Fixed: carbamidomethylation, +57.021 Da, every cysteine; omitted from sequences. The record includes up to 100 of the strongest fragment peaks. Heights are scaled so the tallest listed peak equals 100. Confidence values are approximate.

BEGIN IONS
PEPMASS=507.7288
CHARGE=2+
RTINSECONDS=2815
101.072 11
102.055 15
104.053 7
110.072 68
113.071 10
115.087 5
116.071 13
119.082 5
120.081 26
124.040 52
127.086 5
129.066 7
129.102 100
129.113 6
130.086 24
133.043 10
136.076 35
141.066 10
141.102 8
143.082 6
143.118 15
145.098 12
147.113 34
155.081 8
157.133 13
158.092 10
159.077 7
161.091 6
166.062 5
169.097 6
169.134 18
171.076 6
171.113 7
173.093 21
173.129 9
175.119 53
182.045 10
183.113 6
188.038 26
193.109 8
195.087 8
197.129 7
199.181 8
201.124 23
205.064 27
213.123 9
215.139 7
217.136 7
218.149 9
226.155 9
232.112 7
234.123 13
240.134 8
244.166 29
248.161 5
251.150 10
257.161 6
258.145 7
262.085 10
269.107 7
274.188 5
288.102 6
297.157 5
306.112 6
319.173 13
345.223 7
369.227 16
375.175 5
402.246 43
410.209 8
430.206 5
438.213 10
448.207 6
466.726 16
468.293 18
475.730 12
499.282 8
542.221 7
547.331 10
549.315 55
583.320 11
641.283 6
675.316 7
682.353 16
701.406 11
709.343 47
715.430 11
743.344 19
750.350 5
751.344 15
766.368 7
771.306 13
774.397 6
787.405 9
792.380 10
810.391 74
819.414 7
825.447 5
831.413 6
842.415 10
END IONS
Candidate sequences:
- GM[Oxidation]TCFGAVR (prob. 99%)
Mass error: +0.8 ppm
Intensity explained: 28%
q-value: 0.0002
Protein: Uncharacterized protein (DPMN_074710, A0A9D3YKC3)
Location: 201-209
Measured neutral mass: 1013.443 Da
Peaks accounted for: {"104.053": "imm. M", "120.081": "imm. F", "129.113": "imm. R", "133.043": "imm. C(cam)", "141.066": "b2-CH4SO", "158.092": "y1-NH3", "175.119": "y1", "205.064": "b2", "257.161": "y2-NH3", "274.188": "y2", "288.102": "b3-H2O", "306.112": "b3", "345.223": "y3", "402.246": "y4", "475.730": "prec-CH4SO^2+", "549.315": "y5", "709.343": "y6", "792.380": "y7-H2O", "810.391": "y7"}

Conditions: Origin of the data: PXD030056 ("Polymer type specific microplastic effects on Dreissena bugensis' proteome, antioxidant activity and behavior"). Species: Dreissena rostriformis bugensis. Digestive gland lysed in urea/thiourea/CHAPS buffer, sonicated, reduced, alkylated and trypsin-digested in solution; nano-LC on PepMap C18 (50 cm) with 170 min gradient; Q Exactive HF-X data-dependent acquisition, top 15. Conditions of this sample: material: digestive gland. Protease: trypsin. Analysis was carried out on Q Exactive HF-X.